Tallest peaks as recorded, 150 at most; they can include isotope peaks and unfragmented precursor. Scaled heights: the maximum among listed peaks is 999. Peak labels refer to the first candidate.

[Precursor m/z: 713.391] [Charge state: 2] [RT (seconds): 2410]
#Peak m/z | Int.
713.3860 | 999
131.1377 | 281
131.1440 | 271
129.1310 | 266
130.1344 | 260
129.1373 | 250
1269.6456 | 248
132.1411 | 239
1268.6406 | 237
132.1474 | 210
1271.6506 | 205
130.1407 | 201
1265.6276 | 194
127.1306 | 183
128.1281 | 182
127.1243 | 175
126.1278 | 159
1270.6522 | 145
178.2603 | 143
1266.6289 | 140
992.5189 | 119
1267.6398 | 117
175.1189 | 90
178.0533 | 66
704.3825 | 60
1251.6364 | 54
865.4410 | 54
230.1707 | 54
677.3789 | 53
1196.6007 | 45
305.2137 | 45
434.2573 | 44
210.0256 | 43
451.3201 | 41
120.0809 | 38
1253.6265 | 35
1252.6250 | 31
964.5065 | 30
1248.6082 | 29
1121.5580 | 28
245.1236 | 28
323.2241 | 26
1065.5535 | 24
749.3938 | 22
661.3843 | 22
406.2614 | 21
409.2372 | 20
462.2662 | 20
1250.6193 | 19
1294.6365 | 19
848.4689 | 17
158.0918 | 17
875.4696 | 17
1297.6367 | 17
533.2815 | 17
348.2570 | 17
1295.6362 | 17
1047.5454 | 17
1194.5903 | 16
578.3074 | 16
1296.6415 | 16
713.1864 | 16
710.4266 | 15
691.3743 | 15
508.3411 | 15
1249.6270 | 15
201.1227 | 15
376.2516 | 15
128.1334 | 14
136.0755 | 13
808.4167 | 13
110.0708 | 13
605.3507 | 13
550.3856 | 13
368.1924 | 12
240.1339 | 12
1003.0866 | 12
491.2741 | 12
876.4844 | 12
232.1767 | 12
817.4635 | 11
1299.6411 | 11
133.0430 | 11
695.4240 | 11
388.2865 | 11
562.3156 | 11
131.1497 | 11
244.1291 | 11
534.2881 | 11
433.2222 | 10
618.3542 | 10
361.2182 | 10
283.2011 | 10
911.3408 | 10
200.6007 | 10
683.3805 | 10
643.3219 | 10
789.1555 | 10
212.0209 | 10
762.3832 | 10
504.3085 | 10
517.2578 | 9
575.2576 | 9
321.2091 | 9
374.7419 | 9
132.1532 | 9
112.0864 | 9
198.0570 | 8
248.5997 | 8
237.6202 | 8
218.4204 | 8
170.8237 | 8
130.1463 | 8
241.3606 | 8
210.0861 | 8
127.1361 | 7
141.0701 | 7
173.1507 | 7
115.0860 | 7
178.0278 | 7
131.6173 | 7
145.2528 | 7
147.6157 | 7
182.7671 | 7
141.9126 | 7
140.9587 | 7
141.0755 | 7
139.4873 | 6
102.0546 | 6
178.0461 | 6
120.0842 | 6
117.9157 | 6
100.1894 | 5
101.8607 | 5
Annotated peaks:
- y1 +R, 175.1189
- y3 +VS, 361.2182
- y4 +T, 462.2662
- y6 +GV, 618.3542
- y7 +M, 749.3938
- y8 +V, 848.4689
- y10 +GS, 992.5189
- b1 +(+304.21)-E, 434.2573
- b2 +G, 491.2741
- b3 +S, 578.3074
- b4 +V, 677.3789
- b5 +M, 808.4167
- b6 +G, 865.4410
- b7 +V, 964.5065
- b8 +T, 1065.5535
- b10 +VS, 1251.6364
- y1-NH3, 158.0918
- y2-NH3, 245.1236
- b8-H2O, 1047.5454
- a1, 406.2614
- precursor-H2O²⁺, 704.3825
- precursor²⁺, 713.3860
- internal GSV, 244.1291
- E immonium, 102.0546
- R-NH3 immonium, 112.0864
- cleaved tag, 305.2137
- tag reporter, 126.1278
- tag reporter, 127.1243
- tag reporter, 127.1306
- tag reporter, 127.1361
- tag reporter, 128.1281
- tag reporter, 128.1334
- tag reporter, 129.1310
- tag reporter, 129.1373
- tag reporter, 130.1344
- tag reporter, 130.1407
- tag reporter, 130.1463
- tag reporter, 131.1377
- tag reporter, 131.1440
- tag reporter, 131.1497
- tag reporter, 132.1411
- tag reporter, 132.1474
- tag reporter, 132.1532
Candidate sequences:
- (+304.21)-EGSVMGVTVSR (prob. 0.99)
Chemical formula: C53[13C]7H105N15[15N]2O20S | Theoretical neutral mass: 1424.7618 Da | Share of listed intensity explained: 63% | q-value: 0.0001 | Source protein: Disco-interacting protein 2 homolog B (Dip2b, Q3UH60) | Neutral mass: 1424.767 Da

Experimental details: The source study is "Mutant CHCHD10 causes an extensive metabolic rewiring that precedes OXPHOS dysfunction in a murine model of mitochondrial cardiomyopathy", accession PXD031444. The biological material was derived from Mus musculus. The sample: material: heart. Protease used: trypsin. Fragmentation by HCD; spectra measured on Orbitrap Fusion Lumos.